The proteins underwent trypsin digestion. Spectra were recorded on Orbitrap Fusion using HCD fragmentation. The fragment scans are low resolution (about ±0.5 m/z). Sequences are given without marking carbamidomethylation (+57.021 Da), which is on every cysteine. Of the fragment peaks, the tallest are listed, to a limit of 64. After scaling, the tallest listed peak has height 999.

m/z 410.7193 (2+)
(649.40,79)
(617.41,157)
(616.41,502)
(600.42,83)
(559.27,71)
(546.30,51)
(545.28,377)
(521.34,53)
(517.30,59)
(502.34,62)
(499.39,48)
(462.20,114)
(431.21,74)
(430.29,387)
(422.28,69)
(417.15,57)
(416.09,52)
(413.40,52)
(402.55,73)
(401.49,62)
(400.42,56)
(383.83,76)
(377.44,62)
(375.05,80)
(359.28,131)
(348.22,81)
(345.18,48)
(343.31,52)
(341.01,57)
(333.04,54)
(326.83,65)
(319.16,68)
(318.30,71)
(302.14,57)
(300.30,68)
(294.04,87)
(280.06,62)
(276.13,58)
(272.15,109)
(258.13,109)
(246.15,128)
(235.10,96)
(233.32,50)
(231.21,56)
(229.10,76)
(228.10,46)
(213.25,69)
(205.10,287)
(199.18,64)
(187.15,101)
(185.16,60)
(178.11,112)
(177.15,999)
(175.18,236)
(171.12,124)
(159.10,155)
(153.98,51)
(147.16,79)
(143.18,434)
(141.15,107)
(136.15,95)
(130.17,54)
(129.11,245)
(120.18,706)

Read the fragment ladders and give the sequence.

Precursor at m/z 410.7193 and 2+, hence neutral mass 819.424 Da.

The y ions, taken from the C-terminus, build up from water plus a proton (19.018):
y1 175.18: +156.16 = R
y2 246.15: +70.97 = A
y3 359.28: +113.13 = L/I
y4 430.29: +71.01 = A
y5 545.28: +114.99 = D
y6 616.41: +71.13 = A
Spacing between the final y ion and MH+: 204.02 = a gap, perhaps F + G, or G + M(+15.99)

The b series goes from the N-terminus, and its starting value is a proton (1.007):
b2 205.10: +204.09 = a gap, perhaps F + G, or G + M(+15.99)
b3 276.13: +71.03 = A
b ion 462.20: +186.07 = a gap, perhaps W, or A + D, or E + G, or S + V
Step from the last b ion to MH+ less water: 340.22 = an unassigned stretch

So far the sequence reads [204.09]ADALAR, with masses in place of the unread parts. Each L may be isoleucine.

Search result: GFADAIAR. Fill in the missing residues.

The gap of 204.09 is GF, calculated 204.090.
The peptide's calculated mass is 819.424 Da.

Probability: 99%
Ion assignments: 120.18 imm. F, 175.18 y1, 177.15 a2, 187.15 b2-H2O, 205.10 b2, 228.10 y2-H2O, 229.10 y2-NH3, 246.15 y2, 258.13 b3-H2O, 276.13 b3, 359.28 y3, 430.29 y4, 431.21 y4 iso1, 462.20 b5, 545.28 y5, 546.30 y5 iso1, 616.41 y6, 617.41 y6 iso1